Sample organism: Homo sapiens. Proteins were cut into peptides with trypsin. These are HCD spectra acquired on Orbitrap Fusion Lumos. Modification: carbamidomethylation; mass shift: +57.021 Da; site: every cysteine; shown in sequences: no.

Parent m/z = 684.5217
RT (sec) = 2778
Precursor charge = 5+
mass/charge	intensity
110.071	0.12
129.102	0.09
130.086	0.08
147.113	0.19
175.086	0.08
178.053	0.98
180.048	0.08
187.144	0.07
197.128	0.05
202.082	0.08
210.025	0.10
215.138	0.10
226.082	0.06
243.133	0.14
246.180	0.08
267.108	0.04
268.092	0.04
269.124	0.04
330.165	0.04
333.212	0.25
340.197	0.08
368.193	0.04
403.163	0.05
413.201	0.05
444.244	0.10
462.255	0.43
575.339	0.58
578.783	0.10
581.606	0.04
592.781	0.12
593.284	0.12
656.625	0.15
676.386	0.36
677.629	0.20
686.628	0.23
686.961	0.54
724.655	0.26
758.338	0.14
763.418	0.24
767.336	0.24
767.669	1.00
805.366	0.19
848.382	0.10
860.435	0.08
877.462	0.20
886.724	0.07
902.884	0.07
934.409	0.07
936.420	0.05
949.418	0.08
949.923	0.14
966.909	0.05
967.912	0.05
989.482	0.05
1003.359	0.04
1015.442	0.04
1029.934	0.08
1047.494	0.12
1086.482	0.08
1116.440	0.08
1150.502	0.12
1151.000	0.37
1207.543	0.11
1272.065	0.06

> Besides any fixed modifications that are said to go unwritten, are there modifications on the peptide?
No reportable modification.

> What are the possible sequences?
GGGPVEHYHLHLSSCHECLELENSTIESVK (almost certain, 99%)

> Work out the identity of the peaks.
575.339 = y5, 686.961 = b18^3 13C, 462.255 = y4, 676.386 = y6, 333.212 = y3, 763.418 = y7, 767.336 = b20^3, 686.628 = b18^3, 877.462 = y8, 147.113 = y1, 949.923 = b17^2 13C, 110.071 = H immonium, 593.284 = b11^2 13C, 1047.494 = b10, 592.781 = b11^2, 1150.502 = b20^2, 444.244 = y4-H2O, 129.102 = y1-H2O, 860.435 = y8-NH3, 949.418 = b17^2, 246.180 = y2, 130.086 = y1-NH3, 340.197 = a5, 934.409 = b9, 403.163 = internal-ECL, 989.482 = y9-NH3, 368.193 = b5, 330.165 = internal-IES, 269.124 = b4

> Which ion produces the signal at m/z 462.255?
The ion at m/z 462.255 is y4, corresponding to the last 4 residues (ESVK), charge 1+.

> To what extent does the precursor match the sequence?
Calculated m/z: 684.5216; error: +0.1 ppm.